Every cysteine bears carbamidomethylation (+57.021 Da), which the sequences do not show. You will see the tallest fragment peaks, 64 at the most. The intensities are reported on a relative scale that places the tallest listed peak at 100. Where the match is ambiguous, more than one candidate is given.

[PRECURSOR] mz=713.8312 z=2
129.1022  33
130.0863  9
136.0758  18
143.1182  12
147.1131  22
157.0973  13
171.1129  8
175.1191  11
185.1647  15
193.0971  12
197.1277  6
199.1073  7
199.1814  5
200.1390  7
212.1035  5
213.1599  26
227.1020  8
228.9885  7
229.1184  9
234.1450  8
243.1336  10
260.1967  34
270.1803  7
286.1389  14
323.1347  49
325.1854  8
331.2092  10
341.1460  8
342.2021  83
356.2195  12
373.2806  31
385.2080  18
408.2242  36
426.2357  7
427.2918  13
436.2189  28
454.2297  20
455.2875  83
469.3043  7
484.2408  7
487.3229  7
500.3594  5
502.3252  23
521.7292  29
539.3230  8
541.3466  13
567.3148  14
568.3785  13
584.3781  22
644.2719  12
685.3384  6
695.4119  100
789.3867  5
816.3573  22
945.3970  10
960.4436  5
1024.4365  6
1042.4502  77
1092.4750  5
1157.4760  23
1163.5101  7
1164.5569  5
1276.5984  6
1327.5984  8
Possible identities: {"VGIDPETACSYSK": 0.99}
Modifications: only the fixed ones | Matched intensity: 28% | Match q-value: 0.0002
Marked peaks:
a2	129.1022
y1-NH3	130.0863
Y immonium	136.0758
y1	147.1131
b2	157.0973
y2	234.1450
b3	270.1803
internal-GID	286.1389
b4	385.2080
y4	484.2408
y9²⁺	521.7292
y5	644.2719
y7	816.3573
y8	945.3970
y9-H2O	1024.4365
y9	1042.4502
y10	1157.4760

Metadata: Sample conditions: organism: Metallosphaera javensis; material: whole cells; treatment: none (host monoculture). Proteins were subjected to digestion with trypsin. Note that the data were acquired on Orbitrap Exploris 480 with HCD fragmentation.